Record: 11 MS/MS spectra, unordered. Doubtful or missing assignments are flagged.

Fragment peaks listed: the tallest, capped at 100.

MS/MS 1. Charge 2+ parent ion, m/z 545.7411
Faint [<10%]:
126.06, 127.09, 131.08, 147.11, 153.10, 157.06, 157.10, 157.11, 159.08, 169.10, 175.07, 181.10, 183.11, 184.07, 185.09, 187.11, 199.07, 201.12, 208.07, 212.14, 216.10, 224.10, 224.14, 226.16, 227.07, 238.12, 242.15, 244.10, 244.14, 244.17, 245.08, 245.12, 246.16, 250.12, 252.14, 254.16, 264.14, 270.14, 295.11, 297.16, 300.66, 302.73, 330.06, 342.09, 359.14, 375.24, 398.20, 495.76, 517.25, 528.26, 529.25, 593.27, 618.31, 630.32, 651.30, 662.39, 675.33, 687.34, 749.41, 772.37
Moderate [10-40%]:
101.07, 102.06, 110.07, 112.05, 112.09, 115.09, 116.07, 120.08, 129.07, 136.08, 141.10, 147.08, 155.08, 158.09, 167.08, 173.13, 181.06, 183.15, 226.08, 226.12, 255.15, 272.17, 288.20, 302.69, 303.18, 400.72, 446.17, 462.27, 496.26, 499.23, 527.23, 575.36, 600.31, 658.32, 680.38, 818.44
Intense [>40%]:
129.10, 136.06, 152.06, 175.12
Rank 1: SSS[Phospho]SSLSSLR
Confidence in the match: fairly high
Runners-up: SSSS[Phospho]SLSSLR (very low)
The peaks do not settle the modification site.
Calculated mass: 1089.4703 Da
Source protein: Uncharacterized protein (NCU09271, V5IKF6)
Matched peaks (top candidate):
m/z 112.09: imm(R-NH3)
m/z 147.08: a2
m/z 157.06: b2-H2O
m/z 157.11: y1-H2O
m/z 158.09: y1-NH3
m/z 175.07: b2
m/z 175.12: y1
m/z 244.10: b3-H3PO4
m/z 288.20: y2
m/z 462.27: y4
m/z 575.36: y5
m/z 662.39: y6
m/z 749.41: y7
m/z 818.44: y8-H3PO4

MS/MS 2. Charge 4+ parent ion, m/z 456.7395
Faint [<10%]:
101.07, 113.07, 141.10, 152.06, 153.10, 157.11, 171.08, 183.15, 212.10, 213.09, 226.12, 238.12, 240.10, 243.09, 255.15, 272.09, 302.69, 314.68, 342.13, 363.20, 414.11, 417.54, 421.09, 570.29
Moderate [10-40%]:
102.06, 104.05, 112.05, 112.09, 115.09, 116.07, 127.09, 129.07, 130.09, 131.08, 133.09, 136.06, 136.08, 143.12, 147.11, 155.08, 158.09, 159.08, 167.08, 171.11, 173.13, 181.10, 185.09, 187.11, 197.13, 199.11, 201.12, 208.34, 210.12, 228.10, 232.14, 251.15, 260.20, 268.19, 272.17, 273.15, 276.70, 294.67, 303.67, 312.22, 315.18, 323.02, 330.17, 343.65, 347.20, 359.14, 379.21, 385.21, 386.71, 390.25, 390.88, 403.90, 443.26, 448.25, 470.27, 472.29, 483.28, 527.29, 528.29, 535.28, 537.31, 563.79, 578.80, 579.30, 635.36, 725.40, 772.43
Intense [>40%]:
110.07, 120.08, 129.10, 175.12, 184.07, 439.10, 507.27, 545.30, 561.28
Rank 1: KRLSLASSTGPT[Phospho]PTTAR
Confidence in the match: low
Runners-up: KRLS[Phospho]LASSTGPTPTTAR (very low); KRLSLAS[Phospho]STGPTPTTAR (very low); KRLSLASS[Phospho]TGPTPTTAR (very low)
The peaks do not settle the modification site.
Source protein: ELK domain-containing protein (NCU04826, Q7S6K9)
Matched peaks (top candidate):
m/z 112.09: imm(R-NH3)
m/z 157.11: y1-H2O
m/z 158.09: y1-NH3
m/z 175.12: y1
m/z 273.15: y5^2
m/z 314.68: y6-H3PO4^2
m/z 330.17: y3-NH3
m/z 347.20: y3
m/z 363.20: y7-H3PO4^2
m/z 448.25: y4
m/z 527.29: y5-H2O
m/z 545.30: y5
m/z 725.40: y7-H3PO4

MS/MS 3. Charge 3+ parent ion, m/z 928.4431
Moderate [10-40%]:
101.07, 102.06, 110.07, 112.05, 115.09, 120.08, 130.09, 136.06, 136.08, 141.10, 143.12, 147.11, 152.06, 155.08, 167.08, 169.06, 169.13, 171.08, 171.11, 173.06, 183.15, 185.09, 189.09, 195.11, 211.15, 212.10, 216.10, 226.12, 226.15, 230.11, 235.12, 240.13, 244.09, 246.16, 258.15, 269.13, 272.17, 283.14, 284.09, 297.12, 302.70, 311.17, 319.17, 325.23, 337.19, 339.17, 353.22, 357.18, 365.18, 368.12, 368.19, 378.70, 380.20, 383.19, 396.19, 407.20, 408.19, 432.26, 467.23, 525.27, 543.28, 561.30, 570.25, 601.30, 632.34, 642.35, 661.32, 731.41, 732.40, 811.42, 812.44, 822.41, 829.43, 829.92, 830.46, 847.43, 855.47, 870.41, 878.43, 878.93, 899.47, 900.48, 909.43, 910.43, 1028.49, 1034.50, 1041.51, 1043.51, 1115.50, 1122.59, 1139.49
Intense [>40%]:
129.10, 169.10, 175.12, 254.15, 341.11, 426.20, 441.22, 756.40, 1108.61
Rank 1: ASRGS[Phospho]PPPPET[Phospho]PIVEPGVVPGGGIEAR
Confidence in the match: medium
Runners-up: AS[Phospho]RGSPPPPET[Phospho]PIVEPGVVPGGGIEAR (very low)
The peaks do not settle the modification site.
Source protein: Fso1 (so, Q7SDK1)
Matched peaks (top candidate):
m/z 102.06: imm(E)
m/z 175.12: y1
m/z 246.16: y2
m/z 378.70: y8^2
m/z 441.22: b5-H3PO4
m/z 570.25: b11-H3PO4^2
m/z 756.40: y8
m/z 829.43: b9-H3PO4
m/z 855.47: y9
m/z 1108.61: y12
m/z 1139.49: b11-H3PO4

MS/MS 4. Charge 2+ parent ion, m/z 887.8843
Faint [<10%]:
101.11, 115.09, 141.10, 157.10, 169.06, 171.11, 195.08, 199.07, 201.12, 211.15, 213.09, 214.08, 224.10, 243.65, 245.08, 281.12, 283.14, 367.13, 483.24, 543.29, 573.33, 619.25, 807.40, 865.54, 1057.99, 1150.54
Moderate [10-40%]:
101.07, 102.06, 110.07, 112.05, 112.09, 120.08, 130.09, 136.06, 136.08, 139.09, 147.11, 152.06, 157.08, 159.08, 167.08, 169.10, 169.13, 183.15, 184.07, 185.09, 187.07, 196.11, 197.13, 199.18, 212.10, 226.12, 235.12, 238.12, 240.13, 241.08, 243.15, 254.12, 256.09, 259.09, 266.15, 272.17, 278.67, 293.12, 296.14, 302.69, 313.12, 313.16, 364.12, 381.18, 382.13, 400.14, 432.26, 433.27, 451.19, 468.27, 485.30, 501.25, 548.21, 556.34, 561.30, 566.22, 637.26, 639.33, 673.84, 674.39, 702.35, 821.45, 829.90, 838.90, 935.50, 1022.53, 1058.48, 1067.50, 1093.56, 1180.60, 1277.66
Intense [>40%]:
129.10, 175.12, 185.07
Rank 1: EGSGS[Phospho]PSASNFLEREK
Confidence in the match: high
Calculated mass: 1773.7571 Da
Source protein: Clathrin light chain (NCU04115, Q1K7N3)
Matched peaks:
m/z 101.11: imm(K)
m/z 102.06: a1
m/z 112.09: imm(R-NH3)
m/z 120.08: imm(F)
m/z 129.10: y1-H2O
m/z 130.09: y1-NH3
m/z 147.11: y1
m/z 159.08: a2
m/z 169.06: b2-H2O
m/z 187.07: b2
m/z 256.09: b3-H2O
m/z 313.12: b4-H2O
m/z 400.14: b5-H3PO4
m/z 432.26: y3
m/z 543.29: y4-H2O
m/z 561.30: y4
m/z 639.33: y11^2
m/z 673.84: y12-H3PO4^2
m/z 674.39: y5
m/z 702.35: y13-H3PO4^2
m/z 821.45: y6
m/z 838.90: precursor-H3PO4^2
m/z 935.50: y7
m/z 1022.53: y8
m/z 1093.56: y9
m/z 1180.60: y10
m/z 1277.66: y11

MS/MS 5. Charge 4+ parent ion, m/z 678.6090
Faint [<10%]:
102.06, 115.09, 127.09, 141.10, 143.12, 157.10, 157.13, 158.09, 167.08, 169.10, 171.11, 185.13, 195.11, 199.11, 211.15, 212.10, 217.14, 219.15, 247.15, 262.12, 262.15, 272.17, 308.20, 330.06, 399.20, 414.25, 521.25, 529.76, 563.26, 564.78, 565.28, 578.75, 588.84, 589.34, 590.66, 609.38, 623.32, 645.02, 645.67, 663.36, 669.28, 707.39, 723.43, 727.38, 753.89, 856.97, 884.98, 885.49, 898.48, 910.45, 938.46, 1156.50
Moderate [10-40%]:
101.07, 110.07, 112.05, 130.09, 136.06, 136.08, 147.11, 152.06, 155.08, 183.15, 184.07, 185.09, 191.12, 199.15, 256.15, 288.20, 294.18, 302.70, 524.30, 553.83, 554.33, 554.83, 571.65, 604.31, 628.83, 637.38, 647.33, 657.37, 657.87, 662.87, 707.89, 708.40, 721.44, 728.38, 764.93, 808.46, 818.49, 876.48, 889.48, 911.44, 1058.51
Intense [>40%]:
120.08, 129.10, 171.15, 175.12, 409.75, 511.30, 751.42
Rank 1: RGPVGGINPPPGRS[Phospho]PTTATPPLPPAAR
Confidence in the match: medium
Runners-up: RGPVGGINPPPGRSPTTAT[Phospho]PPLPPAAR (very low)
The peaks do not settle the modification site.
Matched peaks (top candidate):
m/z 158.09: y1-NH3
m/z 175.12: y1
m/z 256.15: y5^2
m/z 308.20: internal PPL
m/z 409.75: y8^2
m/z 414.25: y4
m/z 511.30: y5
m/z 524.30: b6
m/z 609.38: a7
m/z 637.38: b7
m/z 662.87: b14-H3PO4^2
m/z 721.44: y7
m/z 723.43: a8
m/z 751.42: b8
m/z 818.49: y8
m/z 898.48: b19-H3PO4^2
m/z 938.46: b19-H2O^2

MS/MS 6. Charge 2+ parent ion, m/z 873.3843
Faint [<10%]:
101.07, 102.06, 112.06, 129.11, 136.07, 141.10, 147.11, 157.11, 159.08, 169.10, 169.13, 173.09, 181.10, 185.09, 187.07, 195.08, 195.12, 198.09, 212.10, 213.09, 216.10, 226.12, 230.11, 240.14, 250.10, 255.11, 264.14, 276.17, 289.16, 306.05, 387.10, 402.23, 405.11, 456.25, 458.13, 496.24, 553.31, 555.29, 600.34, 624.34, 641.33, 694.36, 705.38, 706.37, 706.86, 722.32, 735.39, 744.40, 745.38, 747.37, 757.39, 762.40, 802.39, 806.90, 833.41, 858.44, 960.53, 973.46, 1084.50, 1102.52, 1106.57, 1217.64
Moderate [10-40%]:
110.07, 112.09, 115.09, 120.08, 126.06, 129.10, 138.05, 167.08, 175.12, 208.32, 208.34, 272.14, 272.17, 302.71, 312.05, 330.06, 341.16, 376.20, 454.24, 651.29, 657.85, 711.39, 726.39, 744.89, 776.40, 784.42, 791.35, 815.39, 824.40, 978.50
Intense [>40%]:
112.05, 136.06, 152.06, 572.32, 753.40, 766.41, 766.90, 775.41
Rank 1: RDS[Phospho]IVASPTS[Phospho]PVSNR
Confidence in the match: medium
Runners-up: RDS[Phospho]IVAS[Phospho]PTSPVSNR (very low); RDS[Phospho]IVASPT[Phospho]SPVSNR (very low)
The peaks do not settle the modification site.
Source protein: Signal transduction protein Syg1 (NCU04201, Q1K7D4)
Matched peaks (top candidate):
m/z 112.09: imm(R-NH3)
m/z 129.11: a1
m/z 157.11: y1-H2O
m/z 175.12: y1
m/z 255.11: b2-NH3
m/z 272.14: b2
m/z 289.16: y2
m/z 341.16: b3-H3PO4
m/z 376.20: y3
m/z 454.24: b4-H3PO4
m/z 553.31: b5-H3PO4
m/z 555.29: y5-NH3
m/z 572.32: y5
m/z 641.33: y6-H3PO4
m/z 651.29: b5
m/z 711.39: b7-H3PO4
m/z 722.32: b6
m/z 791.35: b7-H2O
m/z 824.40: precursor-H3PO4^2

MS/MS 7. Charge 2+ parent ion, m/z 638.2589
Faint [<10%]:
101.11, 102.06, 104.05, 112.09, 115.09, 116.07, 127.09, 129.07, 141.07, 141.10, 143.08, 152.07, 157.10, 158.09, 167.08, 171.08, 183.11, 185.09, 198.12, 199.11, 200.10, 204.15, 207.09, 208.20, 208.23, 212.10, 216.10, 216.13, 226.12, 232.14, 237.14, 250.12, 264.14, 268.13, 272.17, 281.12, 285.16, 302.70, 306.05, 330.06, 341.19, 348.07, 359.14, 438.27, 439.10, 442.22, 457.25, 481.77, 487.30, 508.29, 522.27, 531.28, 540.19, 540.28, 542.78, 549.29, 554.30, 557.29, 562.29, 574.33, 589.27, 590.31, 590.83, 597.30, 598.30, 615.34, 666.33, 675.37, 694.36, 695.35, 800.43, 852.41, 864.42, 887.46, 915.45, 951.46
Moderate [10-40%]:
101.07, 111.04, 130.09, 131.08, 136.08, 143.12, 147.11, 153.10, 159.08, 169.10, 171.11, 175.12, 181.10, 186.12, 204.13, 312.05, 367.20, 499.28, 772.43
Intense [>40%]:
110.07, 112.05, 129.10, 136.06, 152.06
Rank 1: KSS[Phospho]M[Oxidation]VS[Phospho]LYGK
Confidence in the match: medium
Runners-up: KS[Phospho]SM[Oxidation]VS[Phospho]LYGK (very low)
The peaks do not settle the modification site.
Source protein: Adenylate cyclase (cr-1, Q01631)
Matched peaks (top candidate):
m/z 101.11: a1
m/z 104.05: imm(M)
m/z 129.10: y1-H2O
m/z 130.09: y1-NH3
m/z 136.08: imm(Y)
m/z 147.11: y1
m/z 186.12: y2-H2O
m/z 198.12: b2-H2O
m/z 199.11: b2-NH3
m/z 204.13: y2
m/z 216.13: b2
m/z 285.16: b3-H3PO4
m/z 367.20: y3
m/z 549.29: y5-H3PO4
m/z 589.27: precursor-H3PO4^2

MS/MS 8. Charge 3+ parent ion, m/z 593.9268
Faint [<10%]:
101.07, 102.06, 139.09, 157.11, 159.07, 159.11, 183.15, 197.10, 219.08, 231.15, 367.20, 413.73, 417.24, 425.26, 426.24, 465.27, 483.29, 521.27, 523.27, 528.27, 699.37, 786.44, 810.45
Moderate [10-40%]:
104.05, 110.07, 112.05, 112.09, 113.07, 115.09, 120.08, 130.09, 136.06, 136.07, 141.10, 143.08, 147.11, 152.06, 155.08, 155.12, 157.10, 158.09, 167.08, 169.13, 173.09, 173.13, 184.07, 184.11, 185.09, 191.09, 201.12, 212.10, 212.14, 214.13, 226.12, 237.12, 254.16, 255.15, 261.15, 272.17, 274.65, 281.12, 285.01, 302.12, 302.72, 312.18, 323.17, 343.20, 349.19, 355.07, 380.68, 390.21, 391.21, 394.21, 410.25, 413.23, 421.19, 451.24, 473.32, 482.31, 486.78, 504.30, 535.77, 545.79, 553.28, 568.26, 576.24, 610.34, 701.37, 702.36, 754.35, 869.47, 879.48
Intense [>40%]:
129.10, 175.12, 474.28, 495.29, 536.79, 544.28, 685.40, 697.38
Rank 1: ATS[Phospho]PTVGSSSASVFC[Carbamidomethyl]NK
Confidence in the match: very low
Runners-up: ATSPTVGSS[Phospho]SASVFC[Carbamidomethyl]NK (very low); ATSPTVGS[Phospho]SSASVFC[Carbamidomethyl]NK (very low); ATSPTVGSSS[Phospho]ASVFC[Carbamidomethyl]NK (very low)
The peaks do not settle the modification site.
Matched peaks (top candidate):
m/z 120.08: imm(F)
m/z 129.10: y1-H2O
m/z 130.09: y1-NH3
m/z 147.11: y1
m/z 155.08: b2-H2O
m/z 173.09: b2
m/z 261.15: y2
m/z 421.19: y3
m/z 568.26: y4
m/z 754.35: y6

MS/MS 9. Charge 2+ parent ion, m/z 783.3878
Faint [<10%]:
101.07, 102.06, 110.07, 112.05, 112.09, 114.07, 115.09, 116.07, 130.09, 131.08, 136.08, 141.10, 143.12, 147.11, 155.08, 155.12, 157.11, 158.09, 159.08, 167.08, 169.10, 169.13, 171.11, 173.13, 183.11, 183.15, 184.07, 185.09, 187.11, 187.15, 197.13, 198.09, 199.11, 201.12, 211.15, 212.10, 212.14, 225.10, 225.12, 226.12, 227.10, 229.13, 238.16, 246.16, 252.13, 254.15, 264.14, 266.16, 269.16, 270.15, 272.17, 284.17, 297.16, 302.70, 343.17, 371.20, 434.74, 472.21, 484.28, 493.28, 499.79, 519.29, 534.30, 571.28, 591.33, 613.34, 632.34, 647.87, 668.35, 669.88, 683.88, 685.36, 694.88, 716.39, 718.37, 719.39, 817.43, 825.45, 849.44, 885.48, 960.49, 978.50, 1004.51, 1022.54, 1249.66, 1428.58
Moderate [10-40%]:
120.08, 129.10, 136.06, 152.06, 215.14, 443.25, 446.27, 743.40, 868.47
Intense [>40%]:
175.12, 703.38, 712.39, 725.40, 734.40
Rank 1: ELGTS[Phospho]IPRADSIAR
Confidence in the match: fairly high
Runners-up: ELGT[Phospho]SIPRADSIAR (very low)
The peaks do not settle the modification site.
Calculated mass: 1564.7610 Da
Source protein: Transmembrane domain transporter (NCU03783, Q1K7A0)
Matched peaks (top candidate):
m/z 102.06: a1
m/z 112.09: imm(R-NH3)
m/z 157.11: y1-H2O
m/z 158.09: y1-NH3
m/z 175.12: y1
m/z 215.14: a2
m/z 225.12: b2-H2O
m/z 229.13: y2-NH3
m/z 246.16: y2
m/z 343.17: internal RAD
m/z 434.74: y8-NH3^2
m/z 443.25: y8^2
m/z 446.27: y4
m/z 499.79: y9^2
m/z 534.30: y10-H3PO4^2
m/z 613.34: y12-H3PO4^2
m/z 632.34: y6
m/z 669.88: y13-H3PO4^2
m/z 734.40: precursor-H3PO4^2
m/z 868.47: y8-NH3
m/z 885.48: y8
m/z 1022.54: b10-H3PO4

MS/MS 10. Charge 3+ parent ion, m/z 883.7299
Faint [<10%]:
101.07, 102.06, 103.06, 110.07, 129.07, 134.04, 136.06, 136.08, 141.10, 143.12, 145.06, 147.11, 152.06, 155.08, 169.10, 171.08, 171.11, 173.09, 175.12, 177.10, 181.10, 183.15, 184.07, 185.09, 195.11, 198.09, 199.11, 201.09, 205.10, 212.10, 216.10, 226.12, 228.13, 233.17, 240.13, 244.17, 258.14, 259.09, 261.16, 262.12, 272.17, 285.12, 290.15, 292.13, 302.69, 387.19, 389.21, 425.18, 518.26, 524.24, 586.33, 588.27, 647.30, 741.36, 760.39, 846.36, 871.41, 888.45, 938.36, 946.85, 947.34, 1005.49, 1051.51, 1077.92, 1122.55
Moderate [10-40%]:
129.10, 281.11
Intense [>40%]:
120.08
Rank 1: SGAS[Phospho]SAVPREESAAFAYQLEEVDR
Confidence in the match: low
Runners-up: SGASS[Phospho]AVPREESAAFAYQLEEVDR (very low); SGASSAVPREES[Phospho]AAFAYQLEEVDR (very low)
The peaks do not settle the modification site.
Source protein: Uncharacterized protein (NCU00541, V5IQL3)
Matched peaks (top candidate):
m/z 101.07: imm(Q)
m/z 102.06: imm(E)
m/z 120.08: imm(F)
m/z 129.07: internal GA
m/z 136.08: imm(Y)
m/z 143.12: internal AV-CO
m/z 145.06: b2
m/z 171.11: internal AV
m/z 175.12: y1
m/z 195.11: y3^2
m/z 198.09: b3-H2O
m/z 216.10: b3
m/z 240.13: internal SAV-H2O
m/z 258.14: internal SAV
m/z 259.09: internal EE
m/z 285.12: b4-H3PO4
m/z 290.15: y2
m/z 292.13: internal YQ
m/z 389.21: y3
m/z 518.26: y4
m/z 647.30: y5
m/z 741.36: y13-NH3^2
m/z 760.39: y6
m/z 871.41: y7-NH3
m/z 888.45: y7
m/z 1005.49: y17^2
m/z 1051.51: y8
m/z 1122.55: y9

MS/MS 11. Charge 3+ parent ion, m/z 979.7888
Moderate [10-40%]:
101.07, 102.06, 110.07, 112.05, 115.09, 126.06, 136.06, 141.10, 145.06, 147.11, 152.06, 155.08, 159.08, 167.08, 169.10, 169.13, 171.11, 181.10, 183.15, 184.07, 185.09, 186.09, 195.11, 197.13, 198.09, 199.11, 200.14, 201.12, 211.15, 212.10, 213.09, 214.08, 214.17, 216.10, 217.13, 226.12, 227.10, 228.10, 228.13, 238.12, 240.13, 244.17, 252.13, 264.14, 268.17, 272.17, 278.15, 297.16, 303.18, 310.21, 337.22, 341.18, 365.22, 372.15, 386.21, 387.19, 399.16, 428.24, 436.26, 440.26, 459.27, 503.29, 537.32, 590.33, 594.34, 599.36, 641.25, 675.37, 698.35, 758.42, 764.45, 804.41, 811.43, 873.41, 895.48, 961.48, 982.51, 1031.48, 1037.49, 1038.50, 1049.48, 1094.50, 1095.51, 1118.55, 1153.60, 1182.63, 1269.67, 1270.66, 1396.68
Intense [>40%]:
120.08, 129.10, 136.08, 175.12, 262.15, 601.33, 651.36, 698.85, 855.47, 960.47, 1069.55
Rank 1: TPAAIYC[Carbamidomethyl]SGQIPC[Carbamidomethyl]DSEGNLVEGTIQEK
Confidence in the match: fairly high
Calculated mass: 2936.3532 Da
Source protein: HMF1 (NCU09331, Q7SD54)
Matched peaks:
m/z 101.07: imm(Q)
m/z 102.06: imm(E)
m/z 129.10: y1-H2O
m/z 136.08: imm(Y)
m/z 147.11: y1
m/z 171.11: a2
m/z 181.10: b2-H2O
m/z 199.11: b2
m/z 252.13: b3-H2O
m/z 341.18: b4
m/z 386.21: y3-H2O
m/z 387.19: y3-NH3
m/z 436.26: b5-H2O
m/z 675.37: y6
m/z 804.41: y7
m/z 1031.48: b10-H2O
m/z 1037.49: y19^2
m/z 1049.48: b10

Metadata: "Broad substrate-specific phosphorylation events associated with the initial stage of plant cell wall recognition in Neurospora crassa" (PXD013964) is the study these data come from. The sample was prepared from Neurospora crassa. Digestion enzyme: trypsin. The instrument used was Q Exactive.